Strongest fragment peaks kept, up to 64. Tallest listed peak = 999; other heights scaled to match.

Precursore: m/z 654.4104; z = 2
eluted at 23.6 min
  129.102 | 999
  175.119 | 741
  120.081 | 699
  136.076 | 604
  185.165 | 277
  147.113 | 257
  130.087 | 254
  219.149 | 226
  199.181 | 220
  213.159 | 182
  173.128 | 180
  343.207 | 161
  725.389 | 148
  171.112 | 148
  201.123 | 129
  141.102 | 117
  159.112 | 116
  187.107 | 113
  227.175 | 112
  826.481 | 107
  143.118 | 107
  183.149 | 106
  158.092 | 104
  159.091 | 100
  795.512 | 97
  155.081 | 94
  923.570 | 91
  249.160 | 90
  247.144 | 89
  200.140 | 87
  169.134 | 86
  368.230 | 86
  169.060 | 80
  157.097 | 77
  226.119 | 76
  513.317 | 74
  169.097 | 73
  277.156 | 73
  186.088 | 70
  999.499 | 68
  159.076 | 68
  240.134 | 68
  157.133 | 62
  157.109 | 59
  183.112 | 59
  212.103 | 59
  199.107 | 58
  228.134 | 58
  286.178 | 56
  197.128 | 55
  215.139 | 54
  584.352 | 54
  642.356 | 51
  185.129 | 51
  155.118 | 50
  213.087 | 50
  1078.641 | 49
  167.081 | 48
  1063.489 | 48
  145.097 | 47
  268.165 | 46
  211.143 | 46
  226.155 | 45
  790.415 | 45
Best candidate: IVLRALEQPLR
Confidence in the match: 99%
Next best: nothing close
Mods: none; Molecular formula: C59H106N18O15; Precursor mass error: -1.7 ppm; Intensity explained: 22%; Cleavages seen: 6 of 10; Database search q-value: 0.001; Precursor neutral mass: 1306.806 Da; Order not shown by the fragments: I1-V2, L3-R4, A5-L6, P9-L10
Peak labels: 175.119: y1; 185.165: a2; 213.159: b2; 826.481: y7; 158.092: y1-NH3; 795.512: b7; 923.570: b8; 368.230: y3-NH3; 513.317: y4; 157.109: y1-H2O; 642.356: y5; 1078.641: y9-NH3

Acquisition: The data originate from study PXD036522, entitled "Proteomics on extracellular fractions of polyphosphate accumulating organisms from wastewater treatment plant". Sample conditions: organism: polyphosphate accumulating organism enrichment (Ca. Accumulibacter, Dechloromonas); material: extracellular polymeric substances of enrichment biomass; treatment: 13C-acetate labelling; medium: mineral medium with acetate and yeast extract; setting: anaerobic-aerobic sequencing batch reactor, end of aerobic phase; extract: alkaline EPS extraction (0.1 M NaOH, 80 °C). The peptides come from proteins digested with trypsin. The instrument was Q Exactive, and the fragmentation method was HCD.